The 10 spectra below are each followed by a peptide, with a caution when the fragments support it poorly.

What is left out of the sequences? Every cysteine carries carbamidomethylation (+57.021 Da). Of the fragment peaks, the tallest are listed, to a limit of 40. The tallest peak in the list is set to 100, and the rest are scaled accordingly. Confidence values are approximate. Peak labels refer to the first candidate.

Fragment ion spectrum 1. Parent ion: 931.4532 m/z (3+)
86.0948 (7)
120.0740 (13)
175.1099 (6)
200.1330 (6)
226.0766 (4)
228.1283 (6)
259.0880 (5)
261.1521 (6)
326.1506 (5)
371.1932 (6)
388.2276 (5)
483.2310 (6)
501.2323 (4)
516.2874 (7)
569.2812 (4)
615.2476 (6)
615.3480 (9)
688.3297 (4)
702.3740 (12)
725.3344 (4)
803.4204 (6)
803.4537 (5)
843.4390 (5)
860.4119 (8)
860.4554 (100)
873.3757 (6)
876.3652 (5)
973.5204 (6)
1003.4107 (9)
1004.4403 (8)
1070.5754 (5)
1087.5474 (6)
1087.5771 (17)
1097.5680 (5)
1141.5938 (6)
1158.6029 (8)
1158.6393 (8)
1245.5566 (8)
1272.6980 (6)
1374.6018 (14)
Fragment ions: 388.23 -> y3 +NVR; 516.29 -> y4 +Q; 615.35 -> y5 +V; 860.46 -> y8 +GTS; 1087.58 -> y10 +NI; 1158.64 -> y11 +A; 1003.41 -> b9; 1245.56 -> b11 +LE; 1374.60 -> b12 +E; 843.44 -> y8-NH3; 1070.58 -> y10-NH3; 1141.59 -> y11-NH3; 615.25 -> b6-NH3; 371.19 -> internal-EQL; 86.09 -> imm(L/I)
Candidates, best first:
* MGSENLNEQLEEFLANIGTSVQNVR, probability 0.90
Modified residues: none
Formula: C117H190N34O43S
Organism: Homo sapiens
Residues whose order the peaks leave open: M1-Q9, L10-E11, F13-L14, N16-I17, G18-S20, N23-R25

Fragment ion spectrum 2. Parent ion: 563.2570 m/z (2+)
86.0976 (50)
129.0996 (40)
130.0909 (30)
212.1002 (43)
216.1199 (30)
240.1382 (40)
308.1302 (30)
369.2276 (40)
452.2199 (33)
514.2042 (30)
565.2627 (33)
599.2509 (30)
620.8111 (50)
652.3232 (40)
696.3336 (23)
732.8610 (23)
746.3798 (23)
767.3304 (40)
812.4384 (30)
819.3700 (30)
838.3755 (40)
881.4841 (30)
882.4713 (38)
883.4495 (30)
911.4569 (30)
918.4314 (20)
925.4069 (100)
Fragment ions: 565.26 -> y4; 767.33 -> y6 +DS; 838.38 -> y7 +A; 925.41 -> y8 +S; 86.10 -> imm(L/I)
Candidates, best first:
* SISADSFDQR, probability 0.90
Modified residues: none
Formula: C46H72N14O19
Organism: Homo sapiens
Residues whose order the peaks leave open: S1-I2, D5-S6, F7-R10

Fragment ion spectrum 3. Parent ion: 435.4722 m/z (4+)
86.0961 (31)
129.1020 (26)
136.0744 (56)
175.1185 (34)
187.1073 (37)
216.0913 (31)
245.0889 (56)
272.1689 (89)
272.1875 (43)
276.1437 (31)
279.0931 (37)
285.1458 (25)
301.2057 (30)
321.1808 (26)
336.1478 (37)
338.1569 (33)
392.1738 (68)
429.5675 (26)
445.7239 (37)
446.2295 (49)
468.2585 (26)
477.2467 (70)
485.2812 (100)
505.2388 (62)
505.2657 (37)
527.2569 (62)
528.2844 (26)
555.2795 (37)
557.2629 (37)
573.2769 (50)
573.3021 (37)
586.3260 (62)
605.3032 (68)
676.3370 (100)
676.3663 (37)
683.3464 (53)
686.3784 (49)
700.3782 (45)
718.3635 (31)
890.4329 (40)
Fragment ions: 321.18 -> y3 +SSK; 605.30 -> y5 +FH; 676.34 -> y6 +A; 890.43 -> y8 +DV; 445.72 -> y8^2+; 527.26 -> y9^2+ +Y; 573.28 -> b5; 686.38 -> b6 +I; 129.10 -> y1-H2O; 555.28 -> b5-H2O; 86.10 -> imm(L/I); 136.07 -> imm(Y)
Candidates, best first:
* KLDESIYDVAFHSSK, probability 0.90
Modified residues: none
Formula: C78H119N19O26
Organism: Homo sapiens
Residues whose order the peaks leave open: K1-S5, D8-V9, F11-H12, S13-K15

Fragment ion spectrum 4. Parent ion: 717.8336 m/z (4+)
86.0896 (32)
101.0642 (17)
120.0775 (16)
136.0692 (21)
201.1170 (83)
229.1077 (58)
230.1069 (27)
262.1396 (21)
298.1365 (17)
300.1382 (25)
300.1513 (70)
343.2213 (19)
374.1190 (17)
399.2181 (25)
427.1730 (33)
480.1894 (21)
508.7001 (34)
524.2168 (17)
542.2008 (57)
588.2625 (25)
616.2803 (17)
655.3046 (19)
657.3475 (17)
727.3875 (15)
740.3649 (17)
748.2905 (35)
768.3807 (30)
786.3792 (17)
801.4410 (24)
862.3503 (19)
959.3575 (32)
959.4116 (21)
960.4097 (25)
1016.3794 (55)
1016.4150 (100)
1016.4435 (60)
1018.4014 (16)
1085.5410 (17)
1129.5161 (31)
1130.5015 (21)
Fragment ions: 262.14 -> y2 +DK; 588.26 -> y4 +YY; 748.29 -> y5 +C; 862.35 -> y6 +N; 959.41 -> y7 +P; 480.19 -> y7^2+; 1016.42 -> y8 +G; 508.70 -> y8^2+; 1129.52 -> y9 +L; 300.15 -> b3 +DLA; 399.22 -> b4 +V; 727.39 -> b7 +VTQ; 1085.54 -> b11; 298.14 -> internal-EAP; 374.12 -> internal-EED; 960.41 -> y7 13C
Candidates, best first:
* DLAVVTQSAEAPAEEDLLGPNCYYDK, probability 0.90
Modified residues: only the fixed ones
Formula: C124H190N30O46S
Organism: Homo sapiens
Residues whose order the peaks leave open: D1-A3, V5-Q7, S8-A11, P12-L17, D25-K26

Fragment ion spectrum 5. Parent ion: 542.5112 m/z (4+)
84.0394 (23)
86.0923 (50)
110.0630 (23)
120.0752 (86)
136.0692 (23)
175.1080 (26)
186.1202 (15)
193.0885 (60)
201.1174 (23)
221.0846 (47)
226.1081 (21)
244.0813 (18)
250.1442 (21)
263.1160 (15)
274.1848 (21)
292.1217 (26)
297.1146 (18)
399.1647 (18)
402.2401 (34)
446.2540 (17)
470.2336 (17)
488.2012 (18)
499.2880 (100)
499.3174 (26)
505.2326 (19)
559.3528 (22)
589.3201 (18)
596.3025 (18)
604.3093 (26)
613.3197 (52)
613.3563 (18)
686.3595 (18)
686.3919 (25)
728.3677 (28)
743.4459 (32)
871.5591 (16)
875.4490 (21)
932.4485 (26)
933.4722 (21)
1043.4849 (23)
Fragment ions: 274.18 -> y2 +VR; 402.24 -> y3 +Q; 499.29 -> y4 +P; 728.37 -> y6 +DN; 875.45 -> y7 +F; 932.45 -> y8 +G; 292.12 -> b3 +GYA; 505.23 -> b5 +VN; 604.31 -> b6 +V; 596.30 -> y5-NH3; 1043.48 -> y9-NH3; 488.20 -> b5-NH3
Candidates, best first:
* GYAVNVFDIQQGFDNPQVR, probability 0.90
Modified residues: none
Formula: C97H143N27O30
Organism: Homo sapiens
Residues whose order the peaks leave open: G1-A3, V4-N5, F7-Q11, D14-N15, V18-R19

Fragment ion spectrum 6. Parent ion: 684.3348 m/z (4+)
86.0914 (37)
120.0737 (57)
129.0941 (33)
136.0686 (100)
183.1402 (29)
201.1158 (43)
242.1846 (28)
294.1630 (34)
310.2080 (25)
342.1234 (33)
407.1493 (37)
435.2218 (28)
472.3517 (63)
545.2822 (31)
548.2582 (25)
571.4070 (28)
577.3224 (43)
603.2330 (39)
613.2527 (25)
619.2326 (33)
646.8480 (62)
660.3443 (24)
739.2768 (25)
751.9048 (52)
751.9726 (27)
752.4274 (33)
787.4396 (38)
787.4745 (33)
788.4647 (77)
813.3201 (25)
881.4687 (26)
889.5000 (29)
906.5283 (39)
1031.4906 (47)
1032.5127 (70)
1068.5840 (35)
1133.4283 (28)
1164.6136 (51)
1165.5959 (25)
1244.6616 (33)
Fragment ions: 472.35 -> y4; 571.41 -> y5 +V; 906.53 -> y8 +GDY; 1164.61 -> y10 +EE; 646.85 -> y11^2+ +K; 751.90 -> y13^2+ +PI; 407.15 -> b3 +YNE; 1133.43 -> b9; 242.18 -> y2-H2O; 889.50 -> y8-NH3; 619.23 -> b5-H2O; 310.21 -> internal-VPI
Candidates, best first:
* YNEETFGYEVPIKEEGDYVLVLK, probability 0.90
Modified residues: none
Formula: C127H188N26O41
Organism: Homo sapiens
Residues whose order the peaks leave open: Y1-E3, E4-E9, P11-I12, G16-Y18, L20-K23

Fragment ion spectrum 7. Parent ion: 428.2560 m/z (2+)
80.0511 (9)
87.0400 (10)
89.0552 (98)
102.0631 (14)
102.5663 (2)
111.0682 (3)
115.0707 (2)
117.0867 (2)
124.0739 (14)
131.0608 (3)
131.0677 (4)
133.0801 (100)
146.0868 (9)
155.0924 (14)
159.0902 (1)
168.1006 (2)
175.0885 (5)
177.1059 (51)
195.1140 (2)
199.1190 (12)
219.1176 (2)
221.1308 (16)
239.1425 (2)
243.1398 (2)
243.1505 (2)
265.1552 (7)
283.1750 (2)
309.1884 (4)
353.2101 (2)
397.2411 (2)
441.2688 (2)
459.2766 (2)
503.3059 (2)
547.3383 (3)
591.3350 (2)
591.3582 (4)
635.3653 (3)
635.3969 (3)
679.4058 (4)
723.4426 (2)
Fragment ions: 459.28 -> y4; 397.24 -> b4; 441.27 -> y4-H2O
Candidates, best first:
* IPSVAGRR, probability 0.60

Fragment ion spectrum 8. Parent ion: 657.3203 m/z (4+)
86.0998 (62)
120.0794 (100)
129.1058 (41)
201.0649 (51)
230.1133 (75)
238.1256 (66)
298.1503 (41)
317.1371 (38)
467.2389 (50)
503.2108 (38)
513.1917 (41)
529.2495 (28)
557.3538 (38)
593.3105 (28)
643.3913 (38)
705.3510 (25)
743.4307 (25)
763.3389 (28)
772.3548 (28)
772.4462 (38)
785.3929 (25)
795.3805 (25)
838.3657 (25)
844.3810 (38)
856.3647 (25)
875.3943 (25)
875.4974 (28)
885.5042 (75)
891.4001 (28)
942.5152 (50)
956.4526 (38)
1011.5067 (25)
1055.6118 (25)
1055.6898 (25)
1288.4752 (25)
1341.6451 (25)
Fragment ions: 643.39 -> y5; 772.45 -> y6 +E; 885.50 -> y7 +I; 1055.61 -> y9 +LG; 1288.48 -> b10
Candidates, best first:
* TLHEWCDGCEAVLLGIEQQVLR, probability 0.60

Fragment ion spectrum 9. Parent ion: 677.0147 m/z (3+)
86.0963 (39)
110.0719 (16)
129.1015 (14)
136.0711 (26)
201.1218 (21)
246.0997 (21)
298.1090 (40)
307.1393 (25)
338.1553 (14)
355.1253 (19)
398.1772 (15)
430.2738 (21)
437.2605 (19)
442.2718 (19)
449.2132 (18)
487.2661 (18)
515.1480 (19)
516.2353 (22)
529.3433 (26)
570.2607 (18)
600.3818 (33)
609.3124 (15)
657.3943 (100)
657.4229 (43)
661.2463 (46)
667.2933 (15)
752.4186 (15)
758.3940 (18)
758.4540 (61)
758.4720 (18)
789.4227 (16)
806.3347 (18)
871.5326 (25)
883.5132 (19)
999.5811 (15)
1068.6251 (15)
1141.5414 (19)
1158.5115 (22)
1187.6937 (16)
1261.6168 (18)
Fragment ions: 430.27 -> y4; 529.34 -> y5 +V; 600.38 -> y6 +A; 657.39 -> y7 +G; 758.45 -> y8 +T; 871.53 -> y9 +L; 999.58 -> y11 +GA; 1187.69 -> y13 +TS; 1158.51 -> b11; 1068.63 -> y12-H2O; 86.10 -> imm(L/I)
Candidates, best first:
* EDPWNSITSGALTGAVLAAR, probability 0.90
Modified residues: none
Formula: C88H141N25O30
Organism: Homo sapiens
Residues whose order the peaks leave open: E1-I7, T8-S9, G10-A11, L17-R20

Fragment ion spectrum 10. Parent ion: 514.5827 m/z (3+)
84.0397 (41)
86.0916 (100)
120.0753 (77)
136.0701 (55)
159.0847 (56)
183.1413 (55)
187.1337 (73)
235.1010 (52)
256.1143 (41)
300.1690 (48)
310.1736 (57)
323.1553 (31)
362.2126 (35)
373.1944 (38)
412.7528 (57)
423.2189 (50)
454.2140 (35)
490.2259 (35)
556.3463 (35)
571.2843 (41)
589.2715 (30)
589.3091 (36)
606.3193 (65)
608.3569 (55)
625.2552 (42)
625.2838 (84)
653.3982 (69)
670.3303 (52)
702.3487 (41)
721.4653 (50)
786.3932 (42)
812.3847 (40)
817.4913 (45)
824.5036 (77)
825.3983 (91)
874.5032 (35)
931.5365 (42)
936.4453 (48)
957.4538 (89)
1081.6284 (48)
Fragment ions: 423.22 -> y3 +FEK; 625.28 -> y5 +SD; 825.40 -> y7 +SI; 490.23 -> b5; 589.31 -> b6 +V; 936.45 -> y8-NH3; 571.28 -> b6-H2O; 786.39 -> b8-H2O
Candidates, best first:
* TPGFSVQSISDFEK, probability 0.90
Modified residues: none
Formula: C69H104N16O24
Organism: Homo sapiens
Residues whose order the peaks leave open: T1-S5, S8-I9, S10-D11, F12-K14

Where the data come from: The sample derives from Homo sapiens. Proteins were cut into peptides with trypsin. The instrument was TripleTOF 5600.